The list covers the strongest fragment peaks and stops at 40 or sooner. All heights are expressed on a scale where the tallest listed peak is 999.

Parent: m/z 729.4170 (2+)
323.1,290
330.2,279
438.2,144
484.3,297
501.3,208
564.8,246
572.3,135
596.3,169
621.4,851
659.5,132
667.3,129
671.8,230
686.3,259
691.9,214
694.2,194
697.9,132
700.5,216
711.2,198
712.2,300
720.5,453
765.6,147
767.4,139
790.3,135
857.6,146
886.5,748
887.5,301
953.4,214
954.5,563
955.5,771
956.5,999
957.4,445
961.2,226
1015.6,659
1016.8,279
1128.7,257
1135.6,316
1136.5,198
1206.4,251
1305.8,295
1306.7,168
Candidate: SELLESLNK[Label:13C(6)]DAVK[Label:13C(6)] (99%)
Modified residues: a heavy SILAC label on K9 and a heavy SILAC label on K13
Molecular formula: C50[13C]12H108N16O23
Mass error: +1.3 ppm
Bond coverage: 8 of 12
Organism: Mus musculus
Observed mass: 1456.819 Da
Residues whose order the peaks leave open: S1-E2, S6-L7, N8-K9, A11-V12
What each peak is: y11(2+) (621.4); y8 (886.5); y9 (1015.6); prec-18(2+) (720.5); b10 (1135.6); y8 isotope (887.5); b12 (1305.8); y3 (323.1); b3 (330.2); y9 isotope (1016.8); y6 (686.3); y10 (1128.7); y10(2+) (564.8); b10 isotope (1136.5); b12 isotope (1306.7); y4 (438.2); b5 (572.3)

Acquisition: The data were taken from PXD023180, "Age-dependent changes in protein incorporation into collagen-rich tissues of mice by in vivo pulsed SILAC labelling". Sample from Mus musculus. Experimental condition: treatment: pulsed SILAC heavy lysine diet. Proteins were proteolysed with trypsin. Fragmentation | CID. Fragment tolerance: 0.5 m/z.